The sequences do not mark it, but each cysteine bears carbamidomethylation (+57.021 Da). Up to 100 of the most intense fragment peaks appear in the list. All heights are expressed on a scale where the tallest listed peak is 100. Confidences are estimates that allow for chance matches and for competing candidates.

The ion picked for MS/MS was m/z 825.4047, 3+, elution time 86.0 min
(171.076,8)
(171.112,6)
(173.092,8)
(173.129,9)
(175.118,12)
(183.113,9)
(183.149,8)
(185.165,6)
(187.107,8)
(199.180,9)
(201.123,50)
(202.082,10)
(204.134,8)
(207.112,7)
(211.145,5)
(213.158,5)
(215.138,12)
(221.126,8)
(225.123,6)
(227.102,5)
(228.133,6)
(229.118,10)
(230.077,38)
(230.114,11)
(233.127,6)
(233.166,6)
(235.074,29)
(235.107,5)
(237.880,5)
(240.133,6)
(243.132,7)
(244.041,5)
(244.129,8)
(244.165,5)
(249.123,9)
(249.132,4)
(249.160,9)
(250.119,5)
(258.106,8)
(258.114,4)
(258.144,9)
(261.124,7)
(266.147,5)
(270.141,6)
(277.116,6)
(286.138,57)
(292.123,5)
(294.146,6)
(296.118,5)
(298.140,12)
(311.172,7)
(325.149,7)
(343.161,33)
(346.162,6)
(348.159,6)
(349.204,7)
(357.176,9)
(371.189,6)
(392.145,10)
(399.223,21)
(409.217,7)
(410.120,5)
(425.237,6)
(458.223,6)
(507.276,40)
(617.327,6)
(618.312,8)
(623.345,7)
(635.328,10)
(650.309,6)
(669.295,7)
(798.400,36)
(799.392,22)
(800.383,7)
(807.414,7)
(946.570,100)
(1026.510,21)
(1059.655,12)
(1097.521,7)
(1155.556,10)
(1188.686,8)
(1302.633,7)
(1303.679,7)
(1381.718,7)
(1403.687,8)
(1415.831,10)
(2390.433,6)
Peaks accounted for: a2 = 202.082; b2 = 230.077; b3-H2O = 325.149; b3 = 343.161; y3 = 349.204; int. EQV = 357.176; int. FED = 392.145; int. SLEQ = 458.223; y5 = 507.276; y6-H2O = 617.327; y6-NH3 = 618.312; y6 = 635.328; y7 = 798.400; b7 = 800.383; y9 = 1026.510; y10 = 1155.556; y11 = 1302.633; y12 = 1403.687
Call: NDISLEQVTATFEDLYQGTTTK
Certainty: firm
Other contenders: none in contention
PTMs: none
Molecular formula: C107H168N26O41
Monoisotopic mass: 2473.1860 Da
Error: +2.5 ppm
Share of listed intensity explained: 27%
Bonds covered: 11 of 21
Species: Phaeodactylum tricornutum

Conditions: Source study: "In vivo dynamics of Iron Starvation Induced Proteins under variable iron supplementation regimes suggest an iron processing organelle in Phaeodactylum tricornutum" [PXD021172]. Biological source: Phaeodactylum tricornutum. Conditions of this sample: material: cells. The digest was prepared with trypsin. MS used: Q Exactive Plus.